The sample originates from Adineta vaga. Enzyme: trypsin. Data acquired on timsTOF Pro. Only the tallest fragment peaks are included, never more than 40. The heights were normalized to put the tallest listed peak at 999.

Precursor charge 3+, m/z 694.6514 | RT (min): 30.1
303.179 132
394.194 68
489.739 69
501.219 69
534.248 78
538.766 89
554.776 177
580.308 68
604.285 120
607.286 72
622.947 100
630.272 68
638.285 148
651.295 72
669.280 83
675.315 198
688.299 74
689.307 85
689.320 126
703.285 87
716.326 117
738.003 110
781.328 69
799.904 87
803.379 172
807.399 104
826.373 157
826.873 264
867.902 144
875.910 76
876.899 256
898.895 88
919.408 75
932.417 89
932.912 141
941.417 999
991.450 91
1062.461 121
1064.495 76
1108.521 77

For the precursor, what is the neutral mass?
Evaluating 3 × (m/z − 1.00728) gives 2080.932 Da.

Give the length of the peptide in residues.
Peptide length = 17 residues.

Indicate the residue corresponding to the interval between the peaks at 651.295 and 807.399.
The interval measures 156.104 and matches arginine (R), residue mass 156.101.

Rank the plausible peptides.
TVETGYRPC[Carbamidomethyl]SQQAWDQR
Match confidence: 0.99

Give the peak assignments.
y2+	303.179
y8-NH3++	501.219
y4+	604.285
y10++	638.285
b6+	651.295
y5+	675.315
y11++	716.326
y6+	803.379
b7+	807.399
y13++	826.373
y13++ iso1	826.873
y14-H2O++	867.902
y14++	876.899
y15-H2O++	932.417
y15-NH3++	932.912
y15++	941.417
b9+	1064.495

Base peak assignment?
m/z 941.417 corresponds to y15++, i.e. the last 15 residues (ETGYRPCSQQAWDQR), charge 2+.